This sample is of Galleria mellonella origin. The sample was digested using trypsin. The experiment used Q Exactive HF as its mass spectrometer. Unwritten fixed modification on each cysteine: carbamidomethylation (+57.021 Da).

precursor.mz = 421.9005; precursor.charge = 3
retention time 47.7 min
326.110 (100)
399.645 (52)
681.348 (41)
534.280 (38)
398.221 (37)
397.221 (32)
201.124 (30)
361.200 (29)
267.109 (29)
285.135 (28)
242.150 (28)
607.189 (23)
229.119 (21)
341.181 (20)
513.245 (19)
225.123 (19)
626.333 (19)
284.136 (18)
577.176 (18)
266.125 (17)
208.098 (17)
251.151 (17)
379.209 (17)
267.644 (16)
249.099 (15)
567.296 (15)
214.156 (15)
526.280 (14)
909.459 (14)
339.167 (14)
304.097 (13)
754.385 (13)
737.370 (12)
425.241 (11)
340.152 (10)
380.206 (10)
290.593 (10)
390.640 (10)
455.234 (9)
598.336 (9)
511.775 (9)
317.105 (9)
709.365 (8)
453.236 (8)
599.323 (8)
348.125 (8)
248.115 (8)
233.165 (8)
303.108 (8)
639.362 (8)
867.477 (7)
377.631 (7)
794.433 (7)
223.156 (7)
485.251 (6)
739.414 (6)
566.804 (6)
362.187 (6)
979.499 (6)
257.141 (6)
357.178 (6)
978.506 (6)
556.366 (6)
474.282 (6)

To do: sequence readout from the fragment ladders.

Precursor m/z 421.9005 at 3+ works out to 1262.680 Da neutral mass.

Start at 19.018 (water plus a proton) and follow the y series from the C-terminus:
y2 284.136: +265.118 = a gap, perhaps H + Q
y3 397.221: +113.085 = L/I
y4 534.280: +137.059 = H
y5 681.348: +147.068 = F
y6 794.433: +113.085 = L/I
y7 909.459: +115.026 = D
Gap between the last y ion and the whole peptide (MH+): 354.23 = a gap (residues unknown)

The b ions, taken from the N-terminus, build up from a proton (1.007):
b2 242.150: +241.143 = a gap, perhaps L/I + Q
b(n) 867.477: +625.327 = a gap (residues unknown)
How far from the last b ion to MH+ minus water? 378.20 = a gap (residues unknown)

Between the cleavages of b 242.150 and y 909.459, by the precursor mass: 113.09 = L/I

These steps get as far as {241.143}LDLFHL{265.118}, leaving the gaps open. L = Leu or Ile.

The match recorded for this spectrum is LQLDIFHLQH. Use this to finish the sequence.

The gap of 241.143 is LQ, calculated 241.143.
The gap of 265.118 is QH, calculated 265.117.
Calculated mass 1262.677 Da; observed 1262.680 Da.

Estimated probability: 99%
Annotation:
| m/z | ion |
|---|---|
| 214.156 | a2 |
| 225.123 | b2-NH3 |
| 242.150 | b2 |
| 266.125 | y2-H2O |
| 267.109 | y2-NH3 |
| 267.644 | y4 2+ |
| 284.136 | y2 |
| 341.181 | y5 2+ |
| 357.178 | internal-QLD |
| 379.209 | y3-H2O |
| 397.221 | y3 |
| 398.221 | internal-IFH |
| 453.236 | b4-NH3 |
| 455.234 | y7 2+ |
| 511.775 | y8 2+ |
| 513.245 | internal-DIFH |
| 526.280 | internal-FHLQ |
| 534.280 | y4 |
| 566.804 | y9-H2O 2+ |
| 567.296 | y9-NH3 2+ |
| 681.348 | y5 |
| 794.433 | y6 |
| 867.477 | b7 |
| 909.459 | y7 |